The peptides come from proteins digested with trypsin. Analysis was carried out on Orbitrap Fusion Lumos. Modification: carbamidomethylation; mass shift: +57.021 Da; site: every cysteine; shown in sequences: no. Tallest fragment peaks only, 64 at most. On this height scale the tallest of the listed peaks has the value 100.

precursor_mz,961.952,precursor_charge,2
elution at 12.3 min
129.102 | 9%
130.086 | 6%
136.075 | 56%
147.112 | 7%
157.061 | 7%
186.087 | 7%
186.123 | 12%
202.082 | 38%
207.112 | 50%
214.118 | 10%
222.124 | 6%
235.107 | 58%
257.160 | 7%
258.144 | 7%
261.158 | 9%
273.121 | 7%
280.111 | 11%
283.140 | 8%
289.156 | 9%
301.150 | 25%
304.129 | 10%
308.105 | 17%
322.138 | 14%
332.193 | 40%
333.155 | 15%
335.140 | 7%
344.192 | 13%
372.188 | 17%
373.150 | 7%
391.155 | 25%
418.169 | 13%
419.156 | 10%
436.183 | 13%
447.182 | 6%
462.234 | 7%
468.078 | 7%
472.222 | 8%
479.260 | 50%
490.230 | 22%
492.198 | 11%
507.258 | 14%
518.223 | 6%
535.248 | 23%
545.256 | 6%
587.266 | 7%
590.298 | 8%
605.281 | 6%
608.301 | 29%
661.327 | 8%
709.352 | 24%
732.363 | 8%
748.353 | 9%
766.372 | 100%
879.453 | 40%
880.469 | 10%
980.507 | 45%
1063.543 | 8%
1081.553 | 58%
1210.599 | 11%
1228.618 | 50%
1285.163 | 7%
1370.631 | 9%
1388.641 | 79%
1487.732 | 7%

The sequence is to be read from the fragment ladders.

Precursor (2+) at m/z 961.952: neutral mass 1921.889 Da.

y ions: C-terminus first, starting mass water plus a proton (19.018):
y1 147.112: +128.094 = K
y3 332.193: +185.081 = possibly A + N, or G + Q
y4 479.260: +147.067 = F
y5 608.301: +129.041 = E
y6 709.352: +101.051 = T
y7 766.372: +57.020 = G
y8 879.453: +113.081 = L/I
y9 980.507: +101.054 = T
y10 1081.553: +101.046 = T
y11 1228.618: +147.065 = F
y12 1388.641: +160.023 = C(+57.02)
Gap from the last y ion to MH+: 534.26 = a gap, not read here

Starting from a proton (1.007), the b series reads from the N-terminus:
b2 235.107: +234.100 = possibly A + Y, or F + S, or H + P
b3 322.138: +87.031 = S
b4 436.183: +114.045 = N
b5 535.248: +99.065 = V

Combined: {234.100}SNVCFTTLGTEF{185.081}K. These steps give only the mass of each gap. Mass does not tell L from I, so L stands for either.

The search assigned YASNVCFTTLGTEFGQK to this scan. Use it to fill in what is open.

234.100 = YA (calculated 234.100)
185.081 = GQ (calculated 185.080)
Peptide mass: 1921.888 Da (calculated).

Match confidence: 0.99
Annotation: y7 (766.372), y12 (1388.641), y10 (1081.553), b2 (235.107), immonium Y (136.075), a2 (207.112), y4 (479.260), y11 (1228.618), y9 (980.507), y3 (332.193), y8 (879.453), int(SN) (202.082), y5 (608.301), int(SNV) (301.150), y6 (709.352), b5 (535.248), int(CF) (308.105), int(ASNV) (372.188), int(FGQ) (333.155), a5 (507.258), b3 (322.138), b4 (436.183), b4-H2O (418.169), int(NV-CO) (186.123), int(CF-CO) (280.111), y11-H2O (1210.599), b4-NH3 (419.156), int(NV) (214.118), b3-H2O (304.129), y12-H2O (1370.631), y1-H2O (129.102), y7-H2O (748.353), int(SNV-H2O) (283.140), y10-H2O (1063.543), y5-H2O (590.298), y4-NH3 (462.234), y2-H2O (257.160), y13 (1487.732), int(GQ) (186.087), y1 (147.112), int(ASN) (273.121), y2-NH3 (258.144), b5-NH3 (518.223), y1-NH3 (130.086)